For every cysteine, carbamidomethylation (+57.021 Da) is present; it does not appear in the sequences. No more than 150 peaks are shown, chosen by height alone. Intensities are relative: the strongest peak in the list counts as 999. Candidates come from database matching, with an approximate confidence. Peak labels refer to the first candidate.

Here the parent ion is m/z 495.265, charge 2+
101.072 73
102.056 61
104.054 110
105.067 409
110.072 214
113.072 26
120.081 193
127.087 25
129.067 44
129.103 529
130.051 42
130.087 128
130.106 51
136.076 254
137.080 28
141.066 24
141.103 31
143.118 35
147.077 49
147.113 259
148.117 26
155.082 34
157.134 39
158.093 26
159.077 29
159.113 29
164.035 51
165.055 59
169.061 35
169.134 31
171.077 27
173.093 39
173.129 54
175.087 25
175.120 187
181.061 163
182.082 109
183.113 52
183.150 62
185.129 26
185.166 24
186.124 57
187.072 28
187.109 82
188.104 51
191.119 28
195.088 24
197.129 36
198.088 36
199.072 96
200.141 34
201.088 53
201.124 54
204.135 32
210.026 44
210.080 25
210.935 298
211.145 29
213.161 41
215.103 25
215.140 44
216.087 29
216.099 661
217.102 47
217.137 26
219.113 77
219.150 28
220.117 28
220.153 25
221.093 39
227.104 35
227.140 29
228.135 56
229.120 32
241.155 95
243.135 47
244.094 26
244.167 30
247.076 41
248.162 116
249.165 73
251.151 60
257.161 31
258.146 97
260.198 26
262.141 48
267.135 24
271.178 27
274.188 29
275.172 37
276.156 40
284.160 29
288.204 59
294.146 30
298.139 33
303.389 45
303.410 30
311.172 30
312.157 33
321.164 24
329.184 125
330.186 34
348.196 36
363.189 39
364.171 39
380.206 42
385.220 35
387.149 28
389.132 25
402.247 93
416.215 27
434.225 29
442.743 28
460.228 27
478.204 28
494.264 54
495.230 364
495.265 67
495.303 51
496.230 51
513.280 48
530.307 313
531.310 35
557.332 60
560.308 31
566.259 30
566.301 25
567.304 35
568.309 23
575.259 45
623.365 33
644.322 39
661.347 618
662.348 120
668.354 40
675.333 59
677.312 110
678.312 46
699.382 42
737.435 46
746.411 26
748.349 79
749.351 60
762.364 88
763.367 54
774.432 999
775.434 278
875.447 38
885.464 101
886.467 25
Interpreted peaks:
101.072 Q immonium
104.054 M immonium
158.093 y1-NH3
175.120 y1
188.104 a2
198.088 b2-H2O
199.072 b2-NH3
216.099 b2
217.102 b2 isotope
271.178 y2-NH3
288.204 y2
311.172 b3-H2O
312.157 b3-NH3
329.184 b3
330.186 b3 isotope
385.220 y3-NH3
402.247 y3
460.228 b4
495.265 precursor^2+
513.280 y4-NH3
530.307 y4
531.310 y4 isotope
644.322 y5-NH3
661.347 y5
662.348 y5 isotope
774.432 y6
775.434 y6 isotope
885.464 y7-NH3
886.467 y7-NH3 isotope
Best candidate: SQLMQNIR
ID confidence: 0.99
Modified residues: none
Theoretical neutral mass: 988.5124 Da
Bond coverage: 6 of 7
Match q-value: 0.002
Source protein: GH19483p (Dmel\CG9581, Q9W5W7)
Residues whose order the peaks leave open: S1-Q2

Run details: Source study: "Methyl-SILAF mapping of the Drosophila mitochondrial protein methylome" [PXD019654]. The analysed material came from Drosophila melanogaster. The digesting enzyme was trypsin. Peptides were fragmented with HCD.